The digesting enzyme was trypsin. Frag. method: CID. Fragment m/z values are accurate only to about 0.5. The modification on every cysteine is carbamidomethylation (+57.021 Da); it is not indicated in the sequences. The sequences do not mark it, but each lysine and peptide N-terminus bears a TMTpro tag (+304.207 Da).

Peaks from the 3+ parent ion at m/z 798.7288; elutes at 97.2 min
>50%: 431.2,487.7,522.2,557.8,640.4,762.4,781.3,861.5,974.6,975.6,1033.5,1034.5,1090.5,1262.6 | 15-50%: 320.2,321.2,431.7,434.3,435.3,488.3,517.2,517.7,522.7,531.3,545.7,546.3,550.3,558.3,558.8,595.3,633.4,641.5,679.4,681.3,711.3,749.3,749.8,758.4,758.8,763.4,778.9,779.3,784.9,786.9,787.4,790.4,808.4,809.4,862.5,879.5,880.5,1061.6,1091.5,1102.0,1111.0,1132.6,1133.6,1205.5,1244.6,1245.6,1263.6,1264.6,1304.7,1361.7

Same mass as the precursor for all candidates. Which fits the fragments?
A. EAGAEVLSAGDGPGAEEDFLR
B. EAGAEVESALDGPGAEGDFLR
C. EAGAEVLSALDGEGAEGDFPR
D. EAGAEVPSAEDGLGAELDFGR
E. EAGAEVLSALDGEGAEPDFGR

A
Matched fragment ions of the b and y series: 21 for A, 7 for B, 12 for C, 7 for D and 12 for E.

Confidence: 0.99
Explained peaks: 434.3 b1, 435.3 y3, 517.2 y9(2+), 545.7 y10(2+), 550.3 y4, 595.3 b10(2+), 633.4 b4, 679.4 y5, 681.3 b12(2+), 711.3 y14(2+), 758.4 b14(2+) or y15-H2O(2+), 762.4 b5, 763.4 b5+i, 790.4 y6-H2O, 808.4 y6, 809.4 y6+i, 861.5 b6, 862.5 b6+i, 879.5 y7, 880.5 y7+i, 974.6 b7, 975.6 b7+i, 1033.5 y9, 1034.5 y9+i, 1061.6 b8, 1090.5 y10, 1091.5 y10+i, 1111.0 b20(2+), 1132.6 b9, 1205.5 y11, 1244.6 y12-H2O, 1262.6 y12, 1263.6 y12+i, 1304.7 b11, 1361.7 b12